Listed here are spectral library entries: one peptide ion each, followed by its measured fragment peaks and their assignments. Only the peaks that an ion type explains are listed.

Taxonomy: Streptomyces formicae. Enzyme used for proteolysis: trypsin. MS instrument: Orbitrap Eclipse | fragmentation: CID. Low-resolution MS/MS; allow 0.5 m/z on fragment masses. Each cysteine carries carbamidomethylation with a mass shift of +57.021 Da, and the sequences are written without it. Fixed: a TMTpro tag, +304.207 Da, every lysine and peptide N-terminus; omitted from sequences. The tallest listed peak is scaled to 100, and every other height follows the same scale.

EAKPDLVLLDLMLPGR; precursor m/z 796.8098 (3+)
329.18[8] (y3);434.26[10] (b1);469.31[24] (b3 2+);573.29[9] (y5);575.27[100] (b5 2+);631.87[20] (b6 2+);681.37[42] (b7 2+);686.40[55] (y6);737.88[35] (b8 2+);785.45[8] (b9-H2O 2+);
801.42[8] (y7);851.95[70] (b10 2+);908.54[19] (b11 2+);914.52[11] (y8);942.49[9] (y14 2+);974.06[18] (b12 2+);978.54[15] (y15 2+);1027.58[23] (y9);1028.52[9] (y9 M+1);1031.11[9] (b13 2+);
1107.99[8] (b15 2+);1126.64[9] (y10);1239.69[49] (y11);1240.66[31] (y11 M+1);1451.75[29] (y13);1452.76[19] (y13 M+1)
Probability correct: 99%